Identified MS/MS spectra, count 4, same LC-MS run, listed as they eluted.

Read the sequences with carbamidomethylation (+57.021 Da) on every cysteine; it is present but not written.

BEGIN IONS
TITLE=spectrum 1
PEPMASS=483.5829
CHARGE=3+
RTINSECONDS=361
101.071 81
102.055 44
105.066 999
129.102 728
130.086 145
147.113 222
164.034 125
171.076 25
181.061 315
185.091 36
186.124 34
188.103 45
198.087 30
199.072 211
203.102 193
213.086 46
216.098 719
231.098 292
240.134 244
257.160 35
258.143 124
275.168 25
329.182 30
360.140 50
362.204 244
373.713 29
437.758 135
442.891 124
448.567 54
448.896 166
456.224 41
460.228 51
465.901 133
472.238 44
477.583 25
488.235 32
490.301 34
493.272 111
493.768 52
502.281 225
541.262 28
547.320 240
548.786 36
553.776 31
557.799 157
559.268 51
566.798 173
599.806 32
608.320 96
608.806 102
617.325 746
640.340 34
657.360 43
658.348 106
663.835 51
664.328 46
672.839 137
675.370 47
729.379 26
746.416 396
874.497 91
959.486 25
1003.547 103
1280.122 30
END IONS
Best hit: SQTEEKAQGKSQK
Certainty: near certain, 99%
Competing matches: none close
Assignments: 617.325 = y11^2, 129.102 = y1-H2O, 216.098 = b2, 746.416 = y7, 231.098 = internal TE, 362.204 = y3, 547.320 = y5, 502.281 = y9^2, 147.113 = y1, 199.072 = b2-NH3, 203.102 = internal TE-CO, 566.798 = y10^2, 557.799 = y10-H2O^2, 130.086 = y1-NH3, 672.839 = y12-NH3^2, 437.758 = y8^2, 258.143 = y2-NH3, 493.272 = y9-H2O^2, 658.348 = y6-NH3, 1003.547 = y9, 608.806 = y11-NH3^2, 608.320 = y11-H2O^2, 101.071 = immonium Q, 493.768 = y9-NH3^2, 360.140 = internal TEE, 675.370 = y6, 213.086 = internal TE-H2O, 188.103 = a2, 102.055 = immonium E, 657.360 = y6-H2O, 257.160 = y2-H2O, 186.124 = internal GK, 490.301 = y4, 488.235 = internal TEEK, 198.087 = b2-H2O, 329.182 = y6-H2O^2, 373.713 = y7^2, 729.379 = y7-NH3, 477.583 = prec-H2O^3, 275.168 = y2

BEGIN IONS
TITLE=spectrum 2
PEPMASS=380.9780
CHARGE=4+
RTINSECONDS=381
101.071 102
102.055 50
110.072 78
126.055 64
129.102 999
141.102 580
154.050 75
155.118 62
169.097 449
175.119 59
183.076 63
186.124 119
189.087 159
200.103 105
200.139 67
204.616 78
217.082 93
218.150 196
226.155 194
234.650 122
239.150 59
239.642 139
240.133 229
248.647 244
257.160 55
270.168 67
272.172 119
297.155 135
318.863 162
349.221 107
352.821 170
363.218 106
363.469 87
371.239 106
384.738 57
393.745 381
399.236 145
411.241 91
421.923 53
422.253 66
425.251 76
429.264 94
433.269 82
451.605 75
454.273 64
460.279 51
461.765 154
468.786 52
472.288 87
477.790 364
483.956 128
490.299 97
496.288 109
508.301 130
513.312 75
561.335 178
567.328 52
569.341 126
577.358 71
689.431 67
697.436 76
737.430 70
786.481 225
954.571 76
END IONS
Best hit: APAQKAPAPKASGKKA
Certainty: near certain, 99%
Competing matches: none close
Assignments: 141.102 = a2, 169.097 = b2, 393.745 = y8^2, 477.790 = y10^2, 248.647 = b5^2, 240.133 = b3, 786.481 = y8, 218.150 = y2, 226.155 = internal PK, 561.335 = y6, 318.863 = y10^3, 399.236 = internal AQKA, 239.642 = b5-H2O^2, 297.155 = internal PAQ, 483.956 = y15^3, 569.341 = internal PKASGK, 186.124 = internal GK, 496.288 = b5, 363.218 = y15^4, 200.103 = internal AQ, 101.071 = immonium Q, 490.299 = y5, 429.264 = y9^2, 363.469 = y15^4 M+1, 472.288 = y5-H2O, 425.251 = internal PAQK, 954.571 = y10, 451.605 = y14^3, 513.312 = y11^2, 577.358 = y12^2, 689.431 = y7, 200.139 = y2-H2O, 384.738 = y8-H2O^2, 257.160 = internal QK, 567.328 = b6, 468.786 = y10-H2O^2

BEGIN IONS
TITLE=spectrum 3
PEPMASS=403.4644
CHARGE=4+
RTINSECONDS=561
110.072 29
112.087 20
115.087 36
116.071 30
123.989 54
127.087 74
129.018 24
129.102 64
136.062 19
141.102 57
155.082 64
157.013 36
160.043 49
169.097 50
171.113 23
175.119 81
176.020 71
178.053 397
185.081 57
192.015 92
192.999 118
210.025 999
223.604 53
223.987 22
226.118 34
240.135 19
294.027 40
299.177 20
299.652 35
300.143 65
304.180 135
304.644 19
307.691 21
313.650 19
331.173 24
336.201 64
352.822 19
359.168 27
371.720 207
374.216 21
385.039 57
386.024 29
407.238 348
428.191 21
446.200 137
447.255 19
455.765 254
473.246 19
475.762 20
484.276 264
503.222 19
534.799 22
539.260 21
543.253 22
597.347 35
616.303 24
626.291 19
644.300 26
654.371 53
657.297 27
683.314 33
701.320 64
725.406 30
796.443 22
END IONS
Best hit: SSRDPTGPAAGPSRVR
Certainty: near certain, 99%
Competing matches: none close
Assignments: 407.238 = y8^2, 484.276 = y10^2, 455.765 = y9^2, 371.720 = y7^2, 446.200 = b4, 304.180 = y9^3, 175.119 = y1, 127.087 = internal GP-CO, 336.201 = y6^2, 155.082 = internal GP, 701.320 = b7, 141.102 = internal PA-CO, 654.371 = y6-NH3, 223.604 = b4^2, 169.097 = internal PA, 597.347 = y5-NH3, 226.118 = internal GPA, 683.314 = b7-H2O, 725.406 = y7-NH3, 359.168 = internal SRD, 644.300 = b6, 331.173 = b3, 616.303 = a6, 796.443 = y8-NH3, 543.253 = b5, 534.799 = y11^2, 307.691 = y5^2, 428.191 = b4-H2O, 299.177 = y5-NH3^2, 112.087 = immonium R-NH3, 475.762 = y10-NH3^2, 447.255 = y9-NH3^2, 240.135 = internal PAA, 313.650 = b6-H2O^2, 626.291 = b6-H2O

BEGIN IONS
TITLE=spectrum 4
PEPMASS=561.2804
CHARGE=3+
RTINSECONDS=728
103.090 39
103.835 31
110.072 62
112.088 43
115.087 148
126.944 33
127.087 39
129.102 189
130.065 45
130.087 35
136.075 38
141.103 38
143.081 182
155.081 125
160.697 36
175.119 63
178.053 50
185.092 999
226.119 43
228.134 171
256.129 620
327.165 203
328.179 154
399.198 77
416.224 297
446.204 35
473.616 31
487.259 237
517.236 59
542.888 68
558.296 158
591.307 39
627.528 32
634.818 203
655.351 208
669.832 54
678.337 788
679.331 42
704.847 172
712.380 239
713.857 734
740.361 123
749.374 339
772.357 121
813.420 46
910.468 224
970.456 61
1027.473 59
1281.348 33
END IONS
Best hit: (+42.01)-AAAASSRDPTGPAAGPSR
Certainty: near certain, 99%
Competing matches: none close
Assignments: 185.092 = b2, 678.337 = y14^2, 713.857 = y15^2, 256.129 = b3, 749.374 = y16^2, 416.224 = y4, 712.380 = y8, 487.259 = y5, 910.468 = y10, 655.351 = y7, 634.818 = y13^2, 327.165 = b4, 143.081 = internal AA, 704.847 = y15-H2O^2, 228.134 = a3, 558.296 = y6, 328.179 = y7^2, 115.087 = internal AA-CO, 155.081 = internal GP, 740.361 = y16-H2O^2, 772.357 = b8, 399.198 = y4-NH3, 175.119 = y1, 970.456 = b10, 1027.473 = b11, 669.832 = y14-NH3^2, 813.420 = y9, 226.119 = internal GPA, 112.088 = immonium R-NH3, 591.307 = y12^2, 127.087 = internal GP-CO

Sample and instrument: The sample comes from Homo sapiens. Recorded for this sample: material: ejaculated spermatozoa. Fragmented using HCD.